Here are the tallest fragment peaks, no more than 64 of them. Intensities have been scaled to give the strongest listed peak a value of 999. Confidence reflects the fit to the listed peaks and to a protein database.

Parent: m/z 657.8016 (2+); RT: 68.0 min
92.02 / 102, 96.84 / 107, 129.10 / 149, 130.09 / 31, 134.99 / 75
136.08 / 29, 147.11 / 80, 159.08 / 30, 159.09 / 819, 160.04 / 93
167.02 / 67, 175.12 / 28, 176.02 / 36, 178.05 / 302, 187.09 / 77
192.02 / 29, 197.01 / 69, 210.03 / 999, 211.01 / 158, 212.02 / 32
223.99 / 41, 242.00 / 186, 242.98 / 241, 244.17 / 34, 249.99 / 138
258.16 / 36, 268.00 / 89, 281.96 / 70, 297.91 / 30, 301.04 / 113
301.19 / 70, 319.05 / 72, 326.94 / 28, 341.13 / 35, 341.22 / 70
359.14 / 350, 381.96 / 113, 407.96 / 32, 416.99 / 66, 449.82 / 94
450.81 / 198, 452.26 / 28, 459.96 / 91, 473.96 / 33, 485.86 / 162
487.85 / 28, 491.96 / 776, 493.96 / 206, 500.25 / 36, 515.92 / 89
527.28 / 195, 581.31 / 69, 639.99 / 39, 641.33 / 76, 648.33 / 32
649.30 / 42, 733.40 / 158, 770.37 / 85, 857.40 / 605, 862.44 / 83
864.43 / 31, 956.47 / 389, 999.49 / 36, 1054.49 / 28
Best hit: DGWVSENPEGPK - near certain
PTMs: none
Elemental formula: C57H83N15O21
Precursor mass error: -0.1 ppm
Intensity explained: 33%
Measured neutral mass: 1313.589 Da
Order not shown by the fragments: D1-W3, P8-E9
Interpreted peaks: 129.10: y1-H2O; 130.09: y1-NH3; 147.11: y1; 159.09: immonium W; 244.17: y2; 301.19: y3; 341.13: b3-H2O; 359.14: b3; 527.28: y5; 641.33: y6; 770.37: y7; 857.40: y8; 956.47: y9

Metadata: The proteins underwent trypsin digestion. What were the spectra measured on? Q Exactive.